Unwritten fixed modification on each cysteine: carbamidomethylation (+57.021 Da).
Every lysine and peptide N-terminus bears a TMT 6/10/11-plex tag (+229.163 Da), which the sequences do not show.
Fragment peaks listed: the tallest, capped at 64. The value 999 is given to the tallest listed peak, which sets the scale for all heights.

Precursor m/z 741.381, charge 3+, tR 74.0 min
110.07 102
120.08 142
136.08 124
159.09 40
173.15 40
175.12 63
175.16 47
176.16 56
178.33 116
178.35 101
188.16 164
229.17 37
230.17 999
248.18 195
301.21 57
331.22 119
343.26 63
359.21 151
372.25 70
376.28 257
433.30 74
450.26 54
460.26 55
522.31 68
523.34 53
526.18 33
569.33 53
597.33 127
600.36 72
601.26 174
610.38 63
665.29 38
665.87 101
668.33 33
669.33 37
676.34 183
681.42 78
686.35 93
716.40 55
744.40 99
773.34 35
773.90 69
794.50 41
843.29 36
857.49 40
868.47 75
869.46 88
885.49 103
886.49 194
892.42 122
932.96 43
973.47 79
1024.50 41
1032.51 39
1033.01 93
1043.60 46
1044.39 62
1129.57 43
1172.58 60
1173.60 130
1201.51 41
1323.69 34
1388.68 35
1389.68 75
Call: ETTDTDTADQVIASFK plus a sodium ion in place of a proton (+21.982 Da), site not determined
Assignment confidence: 0.90
Precursor neutral mass: 2221.121 Da
Fragment annotation:
intact tag	230.17
y1	376.28
b4	676.34
b1	359.21
imm(F)	120.08
b6	892.42
a1	331.22
y10(2+)	665.87
y4	681.42
y12(2+)	773.90
y3	610.38
b2	460.26
y2	523.34
b9	1201.51
y5	794.50

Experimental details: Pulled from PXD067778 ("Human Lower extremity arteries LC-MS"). The sample is from Homo sapiens. Sample conditions: material: lower extremity artery. Protease used: trypsin. These are HCD spectra acquired on TripleTOF 5600.